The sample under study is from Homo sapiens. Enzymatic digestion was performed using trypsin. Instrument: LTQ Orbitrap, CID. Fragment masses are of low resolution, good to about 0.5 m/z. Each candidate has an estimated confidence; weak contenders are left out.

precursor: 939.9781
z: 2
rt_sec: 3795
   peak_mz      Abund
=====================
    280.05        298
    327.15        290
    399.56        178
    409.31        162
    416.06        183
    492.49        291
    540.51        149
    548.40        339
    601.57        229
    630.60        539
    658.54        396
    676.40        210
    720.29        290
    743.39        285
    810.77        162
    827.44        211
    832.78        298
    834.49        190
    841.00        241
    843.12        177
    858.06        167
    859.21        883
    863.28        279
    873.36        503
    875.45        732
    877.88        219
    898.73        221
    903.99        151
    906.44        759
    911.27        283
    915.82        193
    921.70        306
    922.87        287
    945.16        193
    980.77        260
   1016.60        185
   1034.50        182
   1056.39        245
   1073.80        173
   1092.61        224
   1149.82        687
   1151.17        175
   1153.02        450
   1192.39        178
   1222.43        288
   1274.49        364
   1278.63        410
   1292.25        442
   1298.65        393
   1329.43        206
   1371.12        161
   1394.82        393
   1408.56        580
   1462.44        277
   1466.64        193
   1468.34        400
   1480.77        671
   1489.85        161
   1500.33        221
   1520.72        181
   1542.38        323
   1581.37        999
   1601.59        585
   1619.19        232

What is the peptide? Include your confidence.
TPVTSDEDQGYVDLVIK
Estimated confidence: 0.99

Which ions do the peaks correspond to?
| m/z | ion |
|---|---|
| 1581.37 | y14 |
| 906.44 | y8 |
| 1149.82 | y10 |
| 1480.77 | y13 |
| 1601.59 | b15-H2O |
| 1278.63 | y11 |
| 1274.49 | b12-H2O |
| 280.05 | b3-H2O |
| 841.00 | y15^2 |
| 827.44 | b8-H2O |
| 1016.60 | y9-H2O |
| 1034.50 | y9 |
| 1520.72 | b14 |

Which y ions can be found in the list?
y8, y9, y10, y11, y13, y14 and y15.

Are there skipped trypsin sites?
No site was missed.

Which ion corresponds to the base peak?
That peak, m/z 1581.37, is y14: the last 14 residues (TSDEDQGYVDLVIK), charge 1+.

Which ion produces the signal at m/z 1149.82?
The peak at m/z 1149.82 comes from y10, that is, the last 10 residues (DQGYVDLVIK), charge 1+.